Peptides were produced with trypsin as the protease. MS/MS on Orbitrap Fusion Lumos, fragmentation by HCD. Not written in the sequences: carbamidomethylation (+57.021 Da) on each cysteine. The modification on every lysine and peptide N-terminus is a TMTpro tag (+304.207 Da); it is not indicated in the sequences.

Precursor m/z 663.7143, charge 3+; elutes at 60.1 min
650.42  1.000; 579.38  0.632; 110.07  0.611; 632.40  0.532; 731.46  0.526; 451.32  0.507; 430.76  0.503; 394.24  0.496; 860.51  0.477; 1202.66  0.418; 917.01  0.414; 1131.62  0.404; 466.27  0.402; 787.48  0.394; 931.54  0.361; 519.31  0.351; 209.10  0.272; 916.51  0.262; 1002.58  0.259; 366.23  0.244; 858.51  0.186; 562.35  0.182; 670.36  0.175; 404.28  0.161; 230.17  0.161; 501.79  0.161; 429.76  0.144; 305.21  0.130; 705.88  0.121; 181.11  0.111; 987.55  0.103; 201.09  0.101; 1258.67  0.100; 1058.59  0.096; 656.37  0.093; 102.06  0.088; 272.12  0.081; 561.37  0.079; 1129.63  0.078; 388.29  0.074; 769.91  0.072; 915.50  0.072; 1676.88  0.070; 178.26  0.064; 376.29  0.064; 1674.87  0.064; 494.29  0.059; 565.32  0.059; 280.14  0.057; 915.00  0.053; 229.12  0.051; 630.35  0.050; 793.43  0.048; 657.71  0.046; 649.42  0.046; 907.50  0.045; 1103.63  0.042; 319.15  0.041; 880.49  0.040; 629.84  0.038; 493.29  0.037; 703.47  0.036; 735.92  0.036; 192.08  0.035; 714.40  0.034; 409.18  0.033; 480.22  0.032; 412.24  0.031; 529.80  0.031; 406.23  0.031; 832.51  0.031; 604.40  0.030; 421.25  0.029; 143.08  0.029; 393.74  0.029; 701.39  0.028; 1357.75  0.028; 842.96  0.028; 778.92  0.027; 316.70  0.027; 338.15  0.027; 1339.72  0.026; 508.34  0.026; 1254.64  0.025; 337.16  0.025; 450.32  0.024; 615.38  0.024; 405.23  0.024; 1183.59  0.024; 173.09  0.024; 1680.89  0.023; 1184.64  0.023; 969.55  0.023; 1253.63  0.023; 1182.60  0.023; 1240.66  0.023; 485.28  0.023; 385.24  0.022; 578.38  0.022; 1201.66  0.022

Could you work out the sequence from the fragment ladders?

The precursor is at m/z 663.7143, its charge is 3+, and its neutral mass is 1988.121 Da.

y ladder as read from the C-terminus, with water plus a proton (19.018) as the base:
y1 451.32: +432.30 = K(+304.21)
y2 579.38: +128.06 = Q
y3 650.42: +71.04 = A
y4 787.48: +137.06 = H
y5 858.51: +71.03 = A
y6 987.55: +129.04 = E
y7 1058.59: +71.04 = A
y8 1129.63: +71.04 = A
y9 1258.67: +129.04 = E
y10 1357.75: +99.08 = V
Gap between the last y ion and the whole peptide (MH+): 631.38 = residues not identified by this step

b-ion series, N-terminus onward, starting at 1.007 (a proton):
b1 404.28: +403.27 = V with the terminal +304.21
b2 519.31: +115.03 = D
b3 632.40: +113.09 = L/I
b4 731.46: +99.06 = V
b5 860.51: +129.05 = E
b6 931.54: +71.03 = A
b7 1002.58: +71.04 = A
b8 1131.62: +129.04 = E
b9 1202.66: +71.04 = A
b10 1339.72: +137.06 = H
End of the b ladder to MH+ - H2O: 631.40 = residues not identified by this step

Match = VDLVEAAEAHAQK, mass (calc.) = 1988.119 Da. The masses do not tell L from I, so that choice is not read from the ladders.

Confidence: confident, 99%
Peak identities: 451.32: y1, 579.38: y2, 650.42: y3, 787.48: y4, 394.24: y4^2, 858.51: y5, 429.76: y5^2, 987.55: y6, 494.29: y6^2, 1058.59: y7, 529.80: y7^2, 1129.63: y8, 565.32: y8^2, 1258.67: y9, 629.84: y9^2, 1357.75: y10, 735.92: y11^2, 793.43: y12^2, 404.28: b1, 519.31: b2, 632.40: b3, 731.46: b4, 860.51: b5, 931.54: b6, 1002.58: b7, 1131.62: b8, 1202.66: b9, 1339.72: b10, 670.36: b10^2, 705.88: b11^2, 769.91: b12^2, 561.37: y2-H2O, 562.35: y2-NH3, 421.25: y5-NH3^2, 969.55: y6-H2O, 485.28: y6-H2O^2, 1240.66: y9-H2O, 376.29: a1, 604.40: a3, 703.47: a4, 832.51: a5, 1103.63: a8, 657.71: prec-H2O^3, 143.08: internal AA, 173.09: internal EA-CO, 181.11: internal AH-CO, 201.09: internal EA, 209.10: internal AH, 229.12: internal DL, 272.12: internal EAA, 280.14: internal AHA, 337.16: internal HAQ, 338.15: internal EAH, 409.18: internal AEAH, 102.06: E immonium, 110.07: H immonium, 305.21: whole tag, 630.35: y9^2 M+1